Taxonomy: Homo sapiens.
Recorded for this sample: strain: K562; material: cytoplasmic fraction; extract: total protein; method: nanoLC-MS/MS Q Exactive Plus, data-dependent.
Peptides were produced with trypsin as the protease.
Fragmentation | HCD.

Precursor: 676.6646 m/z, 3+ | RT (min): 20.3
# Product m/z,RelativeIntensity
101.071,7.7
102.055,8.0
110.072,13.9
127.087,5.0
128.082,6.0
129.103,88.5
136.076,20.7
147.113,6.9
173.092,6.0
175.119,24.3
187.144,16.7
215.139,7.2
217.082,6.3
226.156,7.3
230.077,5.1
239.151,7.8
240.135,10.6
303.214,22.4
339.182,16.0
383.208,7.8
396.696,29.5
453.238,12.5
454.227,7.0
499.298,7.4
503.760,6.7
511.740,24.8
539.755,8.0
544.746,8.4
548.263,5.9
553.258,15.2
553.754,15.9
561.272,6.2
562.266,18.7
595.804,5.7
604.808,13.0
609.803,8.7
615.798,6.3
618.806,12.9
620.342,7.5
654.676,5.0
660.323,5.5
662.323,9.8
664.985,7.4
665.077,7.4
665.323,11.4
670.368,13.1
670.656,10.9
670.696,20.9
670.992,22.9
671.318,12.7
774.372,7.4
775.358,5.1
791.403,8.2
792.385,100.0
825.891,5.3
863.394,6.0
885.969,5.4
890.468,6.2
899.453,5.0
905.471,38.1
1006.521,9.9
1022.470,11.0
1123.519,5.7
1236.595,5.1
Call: VRKDMYNDTLN[Deamidated]GSTEKR
Chance of being right: 0.99
Alternatives: none
PTMs: deamidation on N11
Molecular formula: C83H138N26O31S
Calculated monoisotopic mass: 2026.9742 Da
Precursor mass error: -1.1 ppm
Order taken from the database: V1-D4, M5-N7, S13-E15
Labelled peaks: 792.385 (y7) | 905.471 (y8) | 396.696 (y7²⁺) | 511.740 (b8²⁺) | 175.119 (y1) | 670.992 (parent-NH3³⁺) | 303.214 (y2) | 136.076 (imm. Y) | 562.266 (b9²⁺) | 187.144 (int TL-CO) | 339.182 (y6²⁺) | 553.754 (b9-NH3²⁺) | 553.258 (b9-H2O²⁺) | 618.806 (b10²⁺) | 453.238 (y8²⁺) | 1022.470 (b8) | 670.656 (parent-H2O³⁺) | 1006.521 (y9) | 609.803 (b10-H2O²⁺) | 102.055 (imm. E) | 239.151 (b2-NH3) | 620.342 (y5) | 499.298 (b4) | 774.372 (y7-H2O) | 215.139 (int TL) | 454.227 (b7²⁺) | 503.760 (y9²⁺) | 217.082 (int DT) | 561.272 (y10²⁺) | 863.394 (b15²⁺) | 1123.519 (b9) | 230.077 (int ND) | 1236.595 (b10) | 775.358 (y7-NH3)